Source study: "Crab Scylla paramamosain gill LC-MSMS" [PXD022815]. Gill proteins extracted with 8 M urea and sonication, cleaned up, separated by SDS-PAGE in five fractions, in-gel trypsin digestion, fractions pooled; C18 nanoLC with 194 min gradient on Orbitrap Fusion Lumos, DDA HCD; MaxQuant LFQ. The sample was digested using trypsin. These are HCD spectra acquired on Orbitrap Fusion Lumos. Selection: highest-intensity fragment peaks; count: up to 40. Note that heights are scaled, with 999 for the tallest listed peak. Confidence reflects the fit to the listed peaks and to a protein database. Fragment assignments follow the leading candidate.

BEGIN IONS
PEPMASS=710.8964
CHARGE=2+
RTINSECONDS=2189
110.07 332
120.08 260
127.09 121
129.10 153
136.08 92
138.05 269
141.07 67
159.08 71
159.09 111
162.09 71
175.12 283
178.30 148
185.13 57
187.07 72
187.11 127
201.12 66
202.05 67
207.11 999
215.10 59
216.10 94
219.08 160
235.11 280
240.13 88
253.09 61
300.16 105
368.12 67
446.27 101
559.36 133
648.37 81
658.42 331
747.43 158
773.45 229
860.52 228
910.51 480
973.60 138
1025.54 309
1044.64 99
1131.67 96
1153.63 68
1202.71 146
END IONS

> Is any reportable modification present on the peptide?
Yep: oxidation on M2.

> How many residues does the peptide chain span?
A total of 14 residues.

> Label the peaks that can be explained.
175.12 -> y1; 860.52 -> y8; 219.08 -> b2; 747.43 -> y7; 1202.71 -> y12; 973.60 -> y9; 1044.64 -> y10; 1131.67 -> y11; 648.37 -> y6

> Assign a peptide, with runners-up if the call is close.
AM[+15.9949]ASAIIVITTTGR (0.99)